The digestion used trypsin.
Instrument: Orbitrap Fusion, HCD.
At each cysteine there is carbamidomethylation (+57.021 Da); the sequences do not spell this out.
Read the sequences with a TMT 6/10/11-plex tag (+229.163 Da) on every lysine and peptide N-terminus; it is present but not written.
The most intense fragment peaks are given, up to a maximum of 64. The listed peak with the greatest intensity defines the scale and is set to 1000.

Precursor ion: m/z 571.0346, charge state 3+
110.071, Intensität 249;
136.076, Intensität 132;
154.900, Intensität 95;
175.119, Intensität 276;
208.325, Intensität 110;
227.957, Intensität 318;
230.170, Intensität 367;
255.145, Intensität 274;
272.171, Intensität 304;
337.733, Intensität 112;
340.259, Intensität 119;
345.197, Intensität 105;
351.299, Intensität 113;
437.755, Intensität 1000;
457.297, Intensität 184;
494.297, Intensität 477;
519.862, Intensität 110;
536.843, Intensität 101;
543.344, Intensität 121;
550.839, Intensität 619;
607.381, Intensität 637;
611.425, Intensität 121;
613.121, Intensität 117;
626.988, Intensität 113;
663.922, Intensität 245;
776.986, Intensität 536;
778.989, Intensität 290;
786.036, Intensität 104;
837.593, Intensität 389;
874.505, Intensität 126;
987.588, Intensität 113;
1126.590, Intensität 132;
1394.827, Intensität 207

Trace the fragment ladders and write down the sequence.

Precursor (3+) at m/z 571.0346: neutral mass 1710.082 Da.

Stepping through the y ions from the C-terminus, beginning from water plus a proton (19.018):
y1 175.119: +156.101 = R
y2 272.171: +97.052 = P
y ion 611.425: +339.254 = an unread stretch
y ion 837.593: +226.168 = perhaps L/I + L/I
MH+ exceeds the last y ion by 873.50, corresponding to an unread stretch

b series read N-terminus first; origin at a proton (1.007):
b1 345.197: +344.190 = D with the terminal +229.16
b ion 874.505: +529.308 = an unread stretch
b ion 987.588: +113.083 = L/I

From b 987.588, y 611.425 and the neutral mass: 113.08 = L/I

Reading, N- to C-terminus: D[gap 529.308]LL[gap 339.254]PR (unresolved stretches are given as masses). Leu and Ile weigh the same, so both are written L.

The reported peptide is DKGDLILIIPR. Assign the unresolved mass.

- K[TMT6plex]GD: calculated 529.306, observed 529.308
- LII: calculated 339.252, observed 339.254
Whole peptide: calculated 1710.081 Da, measured 1710.082.

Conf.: almost certain
Explained peaks:
b4^2 437.755
b7^2 607.381
b6^2 550.839
b5^2 494.297
y7 837.593
intact tag 230.170
y2 272.171
y1 175.119
y2-NH3 255.145
b8^2 663.922
b4 874.505
y5 611.425
internal-LIL 340.259
b5 987.588
b1 345.197